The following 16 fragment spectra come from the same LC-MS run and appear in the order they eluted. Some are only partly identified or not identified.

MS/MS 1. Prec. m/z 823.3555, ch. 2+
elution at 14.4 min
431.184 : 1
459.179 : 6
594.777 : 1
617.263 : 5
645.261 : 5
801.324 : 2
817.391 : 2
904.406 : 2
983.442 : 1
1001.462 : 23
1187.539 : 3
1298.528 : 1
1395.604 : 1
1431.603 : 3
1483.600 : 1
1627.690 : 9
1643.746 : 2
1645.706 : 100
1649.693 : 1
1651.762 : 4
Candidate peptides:
#1 DVDEWPSTESDHTK | 90%
Molecular formula: C69H100N18O29 | Matched intensity: 85% | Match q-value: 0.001
Identified fragments:
904.406: y8+
1001.462: y9+
1187.539: y10+
1431.603: y12+
459.179: b4+
645.261: b5+
983.442: y9-H2O+
617.263: a5+
1645.706: precursor+

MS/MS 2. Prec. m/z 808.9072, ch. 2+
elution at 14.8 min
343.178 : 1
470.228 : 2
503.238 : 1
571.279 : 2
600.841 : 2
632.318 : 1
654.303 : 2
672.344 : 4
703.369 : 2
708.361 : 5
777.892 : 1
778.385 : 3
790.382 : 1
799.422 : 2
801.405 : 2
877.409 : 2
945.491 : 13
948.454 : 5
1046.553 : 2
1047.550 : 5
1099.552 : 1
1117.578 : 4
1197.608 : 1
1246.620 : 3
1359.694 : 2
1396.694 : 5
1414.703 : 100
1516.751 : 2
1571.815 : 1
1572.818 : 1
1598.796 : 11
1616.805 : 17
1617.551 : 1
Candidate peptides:
#1 TTPAEATPEVAATETK | 90%
Molecular formula: C68H113N17O28 | Matched intensity: 73% | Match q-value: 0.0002
Identified fragments:
945.491: y9+
1046.553: y10+
1117.578: y11+
1246.620: y12+
1414.703: y14+
571.279: b6+
1099.552: y11-H2O+
1396.694: y14-H2O+
654.303: b7-H2O+
1616.805: precursor+
470.228: internal PAEAT

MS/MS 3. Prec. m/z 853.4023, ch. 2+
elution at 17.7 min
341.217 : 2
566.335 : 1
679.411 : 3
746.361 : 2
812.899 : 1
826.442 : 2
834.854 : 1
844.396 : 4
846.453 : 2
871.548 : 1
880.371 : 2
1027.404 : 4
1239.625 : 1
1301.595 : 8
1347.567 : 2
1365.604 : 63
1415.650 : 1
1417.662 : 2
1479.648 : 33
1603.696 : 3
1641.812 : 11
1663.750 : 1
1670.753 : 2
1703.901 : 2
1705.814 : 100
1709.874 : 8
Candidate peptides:
#1 LINPQLM(+15.99)M(+31.99)MGQEPR | 20%
#2 LINPQLM(+15.99)MM(+31.99)GQEPR | 20%
Identified fragments (top candidate):
880.371: y7+
1027.404: y8+
1365.604: y11+
1479.648: y12+
341.217: b3+
566.335: b5+
679.411: b6+
826.442: b7+
1301.595: y11-CH4SO+
1347.567: y11-H2O+
1415.650: y12-CH4SO+
844.396: precursor-H2O++
1705.814: precursor+

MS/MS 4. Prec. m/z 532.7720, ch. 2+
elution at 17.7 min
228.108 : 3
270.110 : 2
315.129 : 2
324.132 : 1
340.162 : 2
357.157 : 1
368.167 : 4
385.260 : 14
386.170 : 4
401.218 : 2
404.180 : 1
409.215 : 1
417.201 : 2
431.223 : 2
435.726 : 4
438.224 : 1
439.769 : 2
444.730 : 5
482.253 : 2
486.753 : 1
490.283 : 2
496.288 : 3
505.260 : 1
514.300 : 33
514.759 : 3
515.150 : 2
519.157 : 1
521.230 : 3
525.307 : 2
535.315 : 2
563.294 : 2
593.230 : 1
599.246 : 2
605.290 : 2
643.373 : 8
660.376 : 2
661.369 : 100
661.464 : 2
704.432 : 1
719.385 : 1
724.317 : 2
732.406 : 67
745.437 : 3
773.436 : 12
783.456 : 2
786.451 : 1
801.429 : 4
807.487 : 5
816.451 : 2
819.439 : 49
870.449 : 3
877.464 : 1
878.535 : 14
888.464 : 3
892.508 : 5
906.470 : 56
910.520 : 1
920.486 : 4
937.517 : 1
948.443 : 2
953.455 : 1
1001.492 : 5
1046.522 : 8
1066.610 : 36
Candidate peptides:
#1 GTSSAFEPLR | 99%
Molecular formula: C46H73N13O16 | Matched intensity: 66% | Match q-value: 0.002
Identified fragments:
385.260: y3+
514.300: y4+
661.369: y5+
732.406: y6+
819.439: y7+
906.470: y8+
404.180: b5+
496.288: y4-H2O+
801.429: y7-H2O+
401.218: y7-H2O++
888.464: y8-H2O+
444.730: y8-H2O++
315.129: b4-H2O+
386.170: b5-H2O+

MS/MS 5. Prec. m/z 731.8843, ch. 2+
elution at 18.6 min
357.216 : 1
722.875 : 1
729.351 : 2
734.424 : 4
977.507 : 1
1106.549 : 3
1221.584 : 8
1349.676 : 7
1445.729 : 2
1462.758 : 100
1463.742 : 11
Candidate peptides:
#1 IKN(+0.98)EQDPTLTFR | 90%
Molecular formula: C64H103N17O22 | Matched intensity: 91% | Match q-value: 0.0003
Identified fragments:
734.424: y6+
977.507: y8+
1106.549: y9+
1221.584: y10+
1349.676: y11+
357.216: b3+
729.351: b6+
722.875: precursor-H2O++
1462.758: precursor+

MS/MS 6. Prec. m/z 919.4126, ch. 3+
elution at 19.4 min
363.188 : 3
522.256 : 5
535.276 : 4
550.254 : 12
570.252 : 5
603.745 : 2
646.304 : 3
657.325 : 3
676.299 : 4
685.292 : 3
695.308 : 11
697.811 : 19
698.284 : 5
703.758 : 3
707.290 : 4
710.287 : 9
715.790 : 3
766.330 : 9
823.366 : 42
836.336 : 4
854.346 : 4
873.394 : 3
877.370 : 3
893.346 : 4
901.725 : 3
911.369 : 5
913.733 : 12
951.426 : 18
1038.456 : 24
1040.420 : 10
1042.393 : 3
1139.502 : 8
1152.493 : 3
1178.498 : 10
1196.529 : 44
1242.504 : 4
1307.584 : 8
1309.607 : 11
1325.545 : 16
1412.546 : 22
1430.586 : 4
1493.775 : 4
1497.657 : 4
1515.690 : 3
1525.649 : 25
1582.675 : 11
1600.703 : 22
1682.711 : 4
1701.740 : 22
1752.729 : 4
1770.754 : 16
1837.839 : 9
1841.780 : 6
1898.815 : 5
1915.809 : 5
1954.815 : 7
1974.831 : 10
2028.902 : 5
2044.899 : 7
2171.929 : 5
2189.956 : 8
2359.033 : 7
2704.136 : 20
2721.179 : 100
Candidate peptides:
#1 IYHDFFDETEIGDYLGEGDEDFK via the M+2 peak | 60%
Identified fragments:
710.287: y6+
676.299: b5+
823.366: b6+
1915.809: b16+

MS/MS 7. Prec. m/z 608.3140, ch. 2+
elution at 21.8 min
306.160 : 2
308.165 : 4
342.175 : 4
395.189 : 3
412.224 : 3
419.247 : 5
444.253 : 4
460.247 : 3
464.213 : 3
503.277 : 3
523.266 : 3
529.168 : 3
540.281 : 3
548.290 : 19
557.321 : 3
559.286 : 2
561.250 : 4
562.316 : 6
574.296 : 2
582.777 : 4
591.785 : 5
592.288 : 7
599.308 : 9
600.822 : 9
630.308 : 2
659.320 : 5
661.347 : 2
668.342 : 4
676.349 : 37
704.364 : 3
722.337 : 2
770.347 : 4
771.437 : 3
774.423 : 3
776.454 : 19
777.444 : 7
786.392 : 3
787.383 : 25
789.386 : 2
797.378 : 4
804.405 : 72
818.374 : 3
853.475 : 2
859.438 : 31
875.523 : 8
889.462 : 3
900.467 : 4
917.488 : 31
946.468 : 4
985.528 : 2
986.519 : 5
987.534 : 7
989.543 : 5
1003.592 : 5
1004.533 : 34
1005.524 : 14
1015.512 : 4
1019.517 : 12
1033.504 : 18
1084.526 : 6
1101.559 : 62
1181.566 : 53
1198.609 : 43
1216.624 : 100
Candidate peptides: unidentified

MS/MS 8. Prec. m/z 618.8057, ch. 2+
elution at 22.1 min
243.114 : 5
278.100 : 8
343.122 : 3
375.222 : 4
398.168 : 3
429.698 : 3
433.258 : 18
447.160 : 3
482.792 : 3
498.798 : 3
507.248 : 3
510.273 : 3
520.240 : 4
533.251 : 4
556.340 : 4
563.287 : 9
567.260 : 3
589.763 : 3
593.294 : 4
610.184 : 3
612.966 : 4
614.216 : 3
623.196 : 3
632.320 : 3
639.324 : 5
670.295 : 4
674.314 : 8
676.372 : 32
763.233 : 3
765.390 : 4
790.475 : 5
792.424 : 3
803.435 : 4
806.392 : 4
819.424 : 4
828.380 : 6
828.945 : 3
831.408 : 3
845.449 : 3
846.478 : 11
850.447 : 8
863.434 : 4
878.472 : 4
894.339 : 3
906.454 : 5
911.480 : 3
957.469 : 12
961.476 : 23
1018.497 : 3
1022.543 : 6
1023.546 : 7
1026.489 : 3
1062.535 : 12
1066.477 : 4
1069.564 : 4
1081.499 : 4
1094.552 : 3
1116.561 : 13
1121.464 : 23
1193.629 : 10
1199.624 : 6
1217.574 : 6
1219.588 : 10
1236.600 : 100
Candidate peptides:
#1 C(+71.04)TDGIIMGVEK | 90%
Molecular formula: C51H89N13O18S2 | Matched intensity: 36% | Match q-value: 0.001 | Organism: Phytophthora nicotianae
Identified fragments:
375.222: y3+
563.287: y5+
676.372: y6+
846.478: y8+
1062.535: y10+
674.314: b6+
1236.600: precursor+

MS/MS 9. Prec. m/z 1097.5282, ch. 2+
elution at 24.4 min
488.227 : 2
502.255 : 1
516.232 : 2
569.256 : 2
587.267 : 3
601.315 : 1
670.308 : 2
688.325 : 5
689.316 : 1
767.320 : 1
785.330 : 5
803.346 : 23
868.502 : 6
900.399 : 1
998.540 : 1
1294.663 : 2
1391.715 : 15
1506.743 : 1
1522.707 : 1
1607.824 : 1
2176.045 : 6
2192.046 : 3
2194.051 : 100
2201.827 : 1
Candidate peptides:
#1 TEDVAATN(+0.98)PPEAEPVAVEEPK | 90%
Molecular formula: C94H148N22O38 | Matched intensity: 88% | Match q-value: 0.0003
Identified fragments:
502.255: y4+
601.315: y5+
1294.663: y12+
1391.715: y13+
1506.743: y14+
516.232: b5+
587.267: b6+
688.325: b7+
803.346: b8+
900.399: b9+
1522.707: b15+
569.256: b6-H2O+
670.308: b7-H2O+
785.330: b8-H2O+
2194.051: precursor+

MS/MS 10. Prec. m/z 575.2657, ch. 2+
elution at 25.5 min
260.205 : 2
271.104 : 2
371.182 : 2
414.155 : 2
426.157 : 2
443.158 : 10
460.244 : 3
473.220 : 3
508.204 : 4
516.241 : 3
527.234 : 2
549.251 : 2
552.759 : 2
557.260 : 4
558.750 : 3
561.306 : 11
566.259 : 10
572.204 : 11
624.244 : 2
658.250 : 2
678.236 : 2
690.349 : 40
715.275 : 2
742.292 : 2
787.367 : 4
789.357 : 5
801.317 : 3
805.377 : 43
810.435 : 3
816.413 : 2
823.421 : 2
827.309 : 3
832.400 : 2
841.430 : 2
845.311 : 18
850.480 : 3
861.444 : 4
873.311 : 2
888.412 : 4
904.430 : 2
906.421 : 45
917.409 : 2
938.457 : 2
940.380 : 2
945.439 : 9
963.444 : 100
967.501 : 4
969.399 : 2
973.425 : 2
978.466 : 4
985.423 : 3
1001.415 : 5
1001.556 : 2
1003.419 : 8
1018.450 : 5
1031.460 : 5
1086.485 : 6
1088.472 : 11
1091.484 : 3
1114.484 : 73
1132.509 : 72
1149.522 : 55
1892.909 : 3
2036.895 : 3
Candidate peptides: unassigned

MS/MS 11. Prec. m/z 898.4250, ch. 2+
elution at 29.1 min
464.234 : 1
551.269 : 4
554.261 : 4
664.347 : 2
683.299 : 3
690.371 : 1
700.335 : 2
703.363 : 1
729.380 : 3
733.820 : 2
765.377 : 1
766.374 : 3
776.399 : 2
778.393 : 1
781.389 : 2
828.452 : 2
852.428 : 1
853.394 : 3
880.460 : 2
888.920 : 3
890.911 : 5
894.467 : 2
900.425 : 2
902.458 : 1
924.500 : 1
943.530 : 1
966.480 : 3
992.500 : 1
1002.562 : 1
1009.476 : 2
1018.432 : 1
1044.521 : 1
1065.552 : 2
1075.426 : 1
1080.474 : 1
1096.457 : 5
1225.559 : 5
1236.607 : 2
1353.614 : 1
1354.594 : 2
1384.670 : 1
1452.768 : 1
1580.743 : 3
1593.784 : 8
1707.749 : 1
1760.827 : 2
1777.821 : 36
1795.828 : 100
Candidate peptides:
#1 QSLNQQ(+0.98)SDETLSWMK | 85%
Molecular formula: C75H118N20O29S | Matched intensity: 54% | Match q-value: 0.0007
Identified fragments:
464.234: y3+
551.269: y4+
664.347: y5+
1009.476: y8+
1225.559: y10+
1353.614: y11+
1580.743: y13+
700.335: b6+
554.261: b5-NH3+
683.299: b6-NH3+
1795.828: precursor+

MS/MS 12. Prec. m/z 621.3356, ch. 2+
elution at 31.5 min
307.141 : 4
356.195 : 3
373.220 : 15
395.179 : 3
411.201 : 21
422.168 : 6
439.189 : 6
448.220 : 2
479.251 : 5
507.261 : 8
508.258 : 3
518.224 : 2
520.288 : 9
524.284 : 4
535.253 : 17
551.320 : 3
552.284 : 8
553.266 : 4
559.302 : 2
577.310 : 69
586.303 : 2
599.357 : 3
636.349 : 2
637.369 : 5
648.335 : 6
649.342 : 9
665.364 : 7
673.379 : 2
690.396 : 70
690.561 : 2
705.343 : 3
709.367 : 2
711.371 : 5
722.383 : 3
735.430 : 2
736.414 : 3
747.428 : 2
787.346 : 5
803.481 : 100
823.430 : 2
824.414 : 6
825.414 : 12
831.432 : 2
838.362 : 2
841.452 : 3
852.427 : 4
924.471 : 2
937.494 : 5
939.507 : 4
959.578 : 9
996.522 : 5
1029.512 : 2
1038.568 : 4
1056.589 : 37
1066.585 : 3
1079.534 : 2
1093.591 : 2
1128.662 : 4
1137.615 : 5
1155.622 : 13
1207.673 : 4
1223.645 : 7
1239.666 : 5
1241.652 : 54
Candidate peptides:
#1 NAD(-18.01)GVLLGFPTR | 90%
Molecular formula: C56H88N16O16 | Matched intensity: 65% | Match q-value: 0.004
Identified fragments:
373.220: y3+
520.288: y4+
577.310: y5+
690.396: y6+
803.481: y7+
959.578: y9+
1056.589: y10+
439.189: b5+
552.284: b6+
665.364: b7+
722.383: b8+
356.195: y3-NH3+
559.302: y5-H2O+
673.379: y6-NH3+
1038.568: y10-H2O+
422.168: b5-NH3+
535.253: b6-NH3+
648.335: b7-NH3+
852.427: b9-NH3+
411.201: a5+
524.284: a6+
637.369: a7+

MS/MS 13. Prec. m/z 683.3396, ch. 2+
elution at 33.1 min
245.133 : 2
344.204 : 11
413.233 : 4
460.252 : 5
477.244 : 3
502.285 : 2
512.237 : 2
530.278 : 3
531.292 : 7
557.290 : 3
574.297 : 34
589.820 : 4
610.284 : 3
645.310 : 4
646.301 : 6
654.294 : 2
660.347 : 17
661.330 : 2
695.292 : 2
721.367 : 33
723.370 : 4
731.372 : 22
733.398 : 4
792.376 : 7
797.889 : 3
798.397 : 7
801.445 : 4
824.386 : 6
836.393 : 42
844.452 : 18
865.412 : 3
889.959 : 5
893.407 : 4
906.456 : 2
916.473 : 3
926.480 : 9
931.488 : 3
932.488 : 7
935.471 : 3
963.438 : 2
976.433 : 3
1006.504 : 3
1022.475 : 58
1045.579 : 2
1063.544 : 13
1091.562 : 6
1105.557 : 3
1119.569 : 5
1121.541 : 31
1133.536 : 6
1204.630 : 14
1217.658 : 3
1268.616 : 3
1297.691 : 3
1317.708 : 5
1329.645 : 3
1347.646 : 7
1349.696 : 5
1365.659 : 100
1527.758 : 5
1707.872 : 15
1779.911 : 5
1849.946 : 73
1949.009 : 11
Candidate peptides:
#1 PFVWDFPSQSR | 99%
Molecular formula: C65H88N16O17 | Matched intensity: 47% | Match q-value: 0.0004
Identified fragments:
477.244: y4+
574.297: y5+
721.367: y6+
836.393: y7+
1022.475: y8+
1121.541: y9+
1268.616: y10+
245.133: b2+
530.278: b4+
645.310: b5+
792.376: b6+
502.285: a4+
1365.659: precursor+

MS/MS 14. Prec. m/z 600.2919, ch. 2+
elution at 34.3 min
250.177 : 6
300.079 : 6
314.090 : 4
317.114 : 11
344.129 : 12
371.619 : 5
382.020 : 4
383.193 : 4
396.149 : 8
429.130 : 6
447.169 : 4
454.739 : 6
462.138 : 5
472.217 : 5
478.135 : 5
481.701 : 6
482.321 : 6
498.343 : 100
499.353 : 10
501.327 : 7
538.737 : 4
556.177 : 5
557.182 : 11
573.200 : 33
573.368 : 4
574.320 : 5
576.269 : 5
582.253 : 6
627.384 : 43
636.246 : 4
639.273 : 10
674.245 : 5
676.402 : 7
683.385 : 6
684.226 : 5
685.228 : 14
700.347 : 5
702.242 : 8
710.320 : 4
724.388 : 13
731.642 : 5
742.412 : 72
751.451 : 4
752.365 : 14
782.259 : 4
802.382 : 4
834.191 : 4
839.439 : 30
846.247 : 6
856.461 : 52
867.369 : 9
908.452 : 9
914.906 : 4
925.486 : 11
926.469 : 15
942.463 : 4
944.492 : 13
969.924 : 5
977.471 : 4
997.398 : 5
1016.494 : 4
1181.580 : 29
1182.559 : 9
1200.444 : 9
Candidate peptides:
#1 C(+39.99)LSNDEPLLR | 40%
Identified fragments:
498.343: y4+
627.384: y5+
742.412: y6+
856.461: y7+
344.129: b3+
573.200: b5+
702.242: b6+
925.486: y8-H2O+
926.469: y8-NH3+
556.177: b5-NH3+
684.226: b6-H2O+
674.245: a6+

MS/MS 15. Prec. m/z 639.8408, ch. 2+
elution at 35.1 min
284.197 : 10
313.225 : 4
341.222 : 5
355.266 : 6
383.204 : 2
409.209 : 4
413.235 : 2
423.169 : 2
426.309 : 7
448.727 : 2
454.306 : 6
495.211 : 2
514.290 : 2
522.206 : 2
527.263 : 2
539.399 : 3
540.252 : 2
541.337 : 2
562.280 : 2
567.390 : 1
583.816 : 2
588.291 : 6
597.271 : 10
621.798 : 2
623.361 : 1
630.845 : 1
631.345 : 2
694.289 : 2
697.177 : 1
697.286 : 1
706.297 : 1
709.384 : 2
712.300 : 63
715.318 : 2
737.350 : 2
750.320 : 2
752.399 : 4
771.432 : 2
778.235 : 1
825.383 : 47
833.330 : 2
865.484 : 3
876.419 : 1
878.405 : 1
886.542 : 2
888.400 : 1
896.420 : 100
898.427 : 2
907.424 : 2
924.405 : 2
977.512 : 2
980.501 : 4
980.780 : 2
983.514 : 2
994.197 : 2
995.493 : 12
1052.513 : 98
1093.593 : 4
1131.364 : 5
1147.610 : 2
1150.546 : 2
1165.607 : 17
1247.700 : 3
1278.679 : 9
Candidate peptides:
#1 LLGVAIN(+0.98)GMFDK | 99%
Molecular formula: C58H95N13O17S | Matched intensity: 79% | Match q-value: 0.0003
Identified fragments:
409.209: y3+
540.252: y4+
597.271: y5+
712.300: y6+
825.383: y7+
896.420: y8+
995.493: y9+
1052.513: y10+
1165.607: y11+
284.197: b3+
454.306: b5+
567.390: b6+
694.289: y6-H2O+
878.405: y8-H2O+
426.309: a5+
630.845: precursor-H2O++
1278.679: precursor+
341.222: internal LGVA

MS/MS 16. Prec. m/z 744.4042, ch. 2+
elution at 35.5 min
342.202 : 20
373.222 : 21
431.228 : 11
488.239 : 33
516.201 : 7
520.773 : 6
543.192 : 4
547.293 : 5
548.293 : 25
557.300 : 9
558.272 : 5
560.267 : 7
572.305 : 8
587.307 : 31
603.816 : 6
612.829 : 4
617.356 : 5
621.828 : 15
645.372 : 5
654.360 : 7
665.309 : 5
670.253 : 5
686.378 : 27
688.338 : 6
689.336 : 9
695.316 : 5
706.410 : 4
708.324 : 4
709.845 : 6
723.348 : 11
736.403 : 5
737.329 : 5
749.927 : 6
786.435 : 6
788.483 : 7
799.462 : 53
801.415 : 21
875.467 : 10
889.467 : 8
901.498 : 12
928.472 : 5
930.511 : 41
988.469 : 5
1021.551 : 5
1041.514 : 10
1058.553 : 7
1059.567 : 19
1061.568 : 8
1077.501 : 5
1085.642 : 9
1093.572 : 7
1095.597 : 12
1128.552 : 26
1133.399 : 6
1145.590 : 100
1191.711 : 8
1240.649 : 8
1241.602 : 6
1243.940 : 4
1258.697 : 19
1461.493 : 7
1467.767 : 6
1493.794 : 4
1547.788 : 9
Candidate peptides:
#1 DLISQMLVVDPEK via the M+1 peak | 99%
Molecular formula: C65H111N15O22S | Matched intensity: 54% | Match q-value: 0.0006
Identified fragments:
488.239: y4+
587.307: y5+
686.378: y6+
799.462: y7+
930.511: y8+
1058.553: y9+
1145.590: y10+
1258.697: y11+
342.202: b3+
557.300: b5+
688.338: b6+
801.415: b7+
1041.514: y9-NH3+
520.773: y9-H2O++
1128.552: y10-NH3+
1240.649: y11-H2O+
689.336: b6+ isotope

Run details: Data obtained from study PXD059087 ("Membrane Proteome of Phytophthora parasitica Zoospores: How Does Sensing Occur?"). Sampled organism(s): Phytophthora nicotianae. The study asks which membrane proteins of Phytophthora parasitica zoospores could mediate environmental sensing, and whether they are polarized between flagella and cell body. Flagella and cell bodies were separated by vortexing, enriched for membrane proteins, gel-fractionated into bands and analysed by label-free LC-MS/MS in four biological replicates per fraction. Sample conditions: material: zoospore flagella membrane fraction; time: zoospore stage; medium: V8 liquid medium, then 2% water agar for 7 days, zoospores released in water; extract: membrane-enriched (Mem-PER), SDS-PAGE gel band in-gel tryptic digest. Proteins were subjected to digestion with trypsin. MS instrument: timsTOF Pro.